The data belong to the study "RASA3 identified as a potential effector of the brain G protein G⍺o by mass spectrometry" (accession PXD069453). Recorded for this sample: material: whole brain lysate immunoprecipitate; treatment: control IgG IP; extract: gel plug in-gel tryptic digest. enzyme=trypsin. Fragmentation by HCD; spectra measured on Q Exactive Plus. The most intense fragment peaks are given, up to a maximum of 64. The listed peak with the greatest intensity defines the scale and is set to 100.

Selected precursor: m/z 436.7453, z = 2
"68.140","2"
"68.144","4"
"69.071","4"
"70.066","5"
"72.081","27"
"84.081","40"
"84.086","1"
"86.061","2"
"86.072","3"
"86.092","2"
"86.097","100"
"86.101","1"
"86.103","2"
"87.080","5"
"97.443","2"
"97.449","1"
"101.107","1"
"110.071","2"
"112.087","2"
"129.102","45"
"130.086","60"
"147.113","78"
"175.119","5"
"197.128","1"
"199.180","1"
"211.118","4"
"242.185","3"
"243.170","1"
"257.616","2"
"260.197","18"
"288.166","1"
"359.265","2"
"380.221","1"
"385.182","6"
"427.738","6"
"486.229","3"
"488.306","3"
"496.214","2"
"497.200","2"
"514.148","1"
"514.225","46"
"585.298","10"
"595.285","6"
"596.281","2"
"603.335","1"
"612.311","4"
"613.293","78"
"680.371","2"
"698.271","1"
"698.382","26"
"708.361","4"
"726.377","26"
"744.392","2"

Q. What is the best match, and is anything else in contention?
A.
1. [+42.0106]-ARDEVIK (confidence 90%)

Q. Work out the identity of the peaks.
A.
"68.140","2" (unknown)
"68.144","4" (unknown)
"69.071","4" (unknown)
"70.066","5" (unknown)
"72.081","27" (imm V)
"84.081","40" (imm K-NH3)
"84.086","1" (unknown)
"86.061","2" (a1)
"86.072","3" (unknown)
"86.092","2" (unknown)
"86.097","100" (imm L/I)
"86.101","1" (unknown)
"86.103","2" (unknown)
"87.080","5" (unknown)
"97.443","2" (unknown)
"97.449","1" (unknown)
"101.107","1" (imm K)
"110.071","2" (unknown)
"112.087","2" (imm R-NH3)
"129.102","45" (y1-H2O)
"130.086","60" (y1-NH3)
"147.113","78" (y1)
"175.119","5" (unknown)
"197.128","1" (unknown)
"199.180","1" (unknown)
"211.118","4" (unknown)
"242.185","3" (y2-H2O)
"243.170","1" (y2-NH3)
"257.616","2" (b4^2+)
"260.197","18" (y2)
"288.166","1" (unknown)
"359.265","2" (y3)
"380.221","1" (y6^2+)
"385.182","6" (b3)
"427.738","6" (precursor-H2O^2+)
"486.229","3" (a4)
"488.306","3" (y4)
"496.214","2" (b4-H2O)
"497.200","2" (b4-NH3)
"514.148","1" (unknown)
"514.225","46" (b4)
"585.298","10" (a5)
"595.285","6" (b5-H2O)
"596.281","2" (unknown)
"603.335","1" (y5)
"612.311","4" (unknown)
"613.293","78" (b5)
"680.371","2" (unknown)
"698.271","1" (unknown)
"698.382","26" (a6)
"708.361","4" (b6-H2O)
"726.377","26" (b6)
"744.392","2" (unknown)

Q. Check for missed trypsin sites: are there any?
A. Cleavage did not occur after R2; the total is 1.

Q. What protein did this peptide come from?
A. Myosin-10 (Myh10, Q61879), residues 1639 to 1645.